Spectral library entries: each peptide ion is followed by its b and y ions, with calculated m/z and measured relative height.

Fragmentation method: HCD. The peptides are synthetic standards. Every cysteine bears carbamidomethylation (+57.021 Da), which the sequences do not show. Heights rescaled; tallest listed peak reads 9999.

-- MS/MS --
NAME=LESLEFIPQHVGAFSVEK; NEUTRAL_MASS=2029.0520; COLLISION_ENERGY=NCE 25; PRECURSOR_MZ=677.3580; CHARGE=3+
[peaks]
m_z: 147.113; height: 348; label: y1
m_z: 243.134; height: 7197; label: b2
m_z: 276.155; height: 273; label: y2
m_z: 330.166; height: 3020; label: b3
m_z: 375.224; height: 84; label: y3
m_z: 443.250; height: 561; label: b4
m_z: 462.256; height: 382; label: y4
m_z: 487.259; height: 467; label: y9^2
m_z: 551.288; height: 142; label: y10^2
m_z: 572.293; height: 889; label: b5
m_z: 597.811; height: 85; label: b10^2
m_z: 599.814; height: 9481; label: y11^2
m_z: 609.324; height: 168; label: y5
m_z: 647.346; height: 77; label: b11^2
m_z: 656.356; height: 2464; label: y12^2
m_z: 680.361; height: 158; label: y6
m_z: 719.361; height: 549; label: b6
m_z: 729.891; height: 3432; label: y13^2
m_z: 737.383; height: 1124; label: y7
m_z: 794.412; height: 4465; label: y14^2
m_z: 832.445; height: 386; label: b7
m_z: 836.451; height: 485; label: y8
m_z: 850.954; height: 1640; label: y15^2
m_z: 894.470; height: 9999; label: y16^2
m_z: 958.991; height: 1520; label: y17^2
m_z: 973.510; height: 516; label: y9
m_z: 1198.621; height: 2401; label: y11
m_z: 1311.706; height: 144; label: y12

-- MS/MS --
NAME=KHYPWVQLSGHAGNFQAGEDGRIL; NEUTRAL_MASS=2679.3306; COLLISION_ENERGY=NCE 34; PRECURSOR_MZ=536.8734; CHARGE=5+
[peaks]
m_z: 132.102; height: 3708; label: y1
m_z: 245.186; height: 445; label: y2
m_z: 266.161; height: 1634; label: b2
m_z: 287.171; height: 429; label: y5^2
m_z: 356.682; height: 1850; label: b5^2
m_z: 380.203; height: 211; label: y7^2
m_z: 401.287; height: 333; label: y3
m_z: 406.216; height: 2973; label: b6^2
m_z: 415.722; height: 231; label: y8^2
m_z: 429.224; height: 3066; label: b3
m_z: 458.309; height: 7197; label: y4
m_z: 470.245; height: 2614; label: b7^2
m_z: 487.918; height: 677; label: b13^3
m_z: 525.932; height: 4621; label: b14^3
m_z: 526.277; height: 4065; label: b4
m_z: 526.787; height: 1274; label: b8^2
m_z: 553.285; height: 1017; label: y10^2
m_z: 570.303; height: 621; label: b9^2
m_z: 573.336; height: 9999; label: y5
m_z: 574.955; height: 1647; label: b15^3
m_z: 581.292; height: 680; label: y17^3
m_z: 702.378; height: 2602; label: y6
m_z: 702.862; height: 413; label: b12^2
m_z: 712.357; height: 1457; label: b5
m_z: 731.373; height: 797; label: b13^2
m_z: 759.400; height: 5551; label: y7
m_z: 788.394; height: 4572; label: b14^2
m_z: 811.425; height: 1064; label: b6
m_z: 830.437; height: 3327; label: y8
m_z: 861.929; height: 1247; label: b15^2
m_z: 871.434; height: 252; label: y17^2
m_z: 939.484; height: 345; label: b7

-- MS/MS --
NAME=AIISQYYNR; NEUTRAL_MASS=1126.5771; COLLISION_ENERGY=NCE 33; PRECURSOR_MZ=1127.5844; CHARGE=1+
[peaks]
m_z: 175.119; height: 9999; label: y1
m_z: 185.128; height: 4841; label: b2
m_z: 289.162; height: 2201; label: y2
m_z: 298.213; height: 6747; label: b3
m_z: 385.245; height: 3864; label: b4
m_z: 452.225; height: 2585; label: y3
m_z: 513.303; height: 3718; label: b5
m_z: 615.289; height: 3452; label: y4
m_z: 676.366; height: 4253; label: b6
m_z: 743.347; height: 1841; label: y5
m_z: 830.379; height: 1929; label: y6
m_z: 839.430; height: 970; label: b7
m_z: 943.463; height: 1070; label: y7
m_z: 953.473; height: 435; label: b8

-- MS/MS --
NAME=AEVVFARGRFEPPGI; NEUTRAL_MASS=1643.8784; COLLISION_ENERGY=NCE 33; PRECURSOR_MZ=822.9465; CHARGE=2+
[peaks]
m_z: 132.102; height: 26; label: y1
m_z: 189.123; height: 83; label: y2
m_z: 201.087; height: 2462; label: b2
m_z: 286.176; height: 2279; label: y3
m_z: 300.155; height: 2773; label: b3
m_z: 383.229; height: 9999; label: y4
m_z: 399.224; height: 713; label: b4
m_z: 493.780; height: 980; label: b9^2
m_z: 512.271; height: 43; label: y5
m_z: 514.785; height: 80; label: y9^2
m_z: 546.292; height: 209; label: b5
m_z: 550.304; height: 162; label: y10^2
m_z: 567.314; height: 494; label: b10^2
m_z: 617.329; height: 130; label: b6
m_z: 623.838; height: 342; label: y11^2
m_z: 631.836; height: 8295; label: b11^2
m_z: 659.340; height: 99; label: y6
m_z: 673.372; height: 241; label: y12^2
m_z: 680.362; height: 640; label: b12^2
m_z: 722.907; height: 3872; label: y13^2
m_z: 728.888; height: 176; label: b13^2
m_z: 757.399; height: 569; label: b14^2
m_z: 773.430; height: 512; label: b7
m_z: 787.428; height: 62; label: y14^2
m_z: 815.441; height: 156; label: y7
m_z: 830.452; height: 111; label: b8
m_z: 872.462; height: 737; label: y8
m_z: 986.553; height: 180; label: b9
m_z: 1099.601; height: 95; label: y10
m_z: 1133.621; height: 277; label: b10
m_z: 1262.664; height: 1085; label: b11
m_z: 1345.738; height: 62; label: y12

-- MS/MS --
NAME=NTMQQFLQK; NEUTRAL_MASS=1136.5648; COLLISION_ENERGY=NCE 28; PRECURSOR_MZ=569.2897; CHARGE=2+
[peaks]
m_z: 147.113; height: 2832; label: y1
m_z: 216.098; height: 5336; label: b2
m_z: 275.171; height: 1986; label: y2
m_z: 347.138; height: 626; label: b3
m_z: 388.255; height: 1618; label: y3
m_z: 396.224; height: 426; label: y6^2
m_z: 461.744; height: 1193; label: y7^2
m_z: 475.197; height: 435; label: b4
m_z: 512.268; height: 488; label: y8^2
m_z: 535.324; height: 2759; label: y4
m_z: 603.255; height: 272; label: b5
m_z: 663.382; height: 3938; label: y5
m_z: 750.324; height: 438; label: b6
m_z: 791.441; height: 8105; label: y6
m_z: 863.408; height: 219; label: b7
m_z: 922.482; height: 9999; label: y7
m_z: 1023.529; height: 523; label: y8

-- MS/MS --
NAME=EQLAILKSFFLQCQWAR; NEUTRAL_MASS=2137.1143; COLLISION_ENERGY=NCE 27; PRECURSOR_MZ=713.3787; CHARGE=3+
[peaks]
m_z: 175.119; height: 3796; label: y1
m_z: 258.108; height: 5331; label: b2
m_z: 432.235; height: 1518; label: y3
m_z: 560.294; height: 1284; label: y4
m_z: 720.325; height: 4973; label: y5
m_z: 735.869; height: 1437; label: y11^2
m_z: 792.411; height: 6987; label: y12^2
m_z: 848.383; height: 6542; label: y6
m_z: 848.953; height: 3925; label: y13^2
m_z: 883.525; height: 5493; label: b8
m_z: 884.472; height: 9999; label: y14^2
m_z: 941.014; height: 9735; label: y15^2
m_z: 961.467; height: 3620; label: y7
m_z: 1342.636; height: 3278; label: y10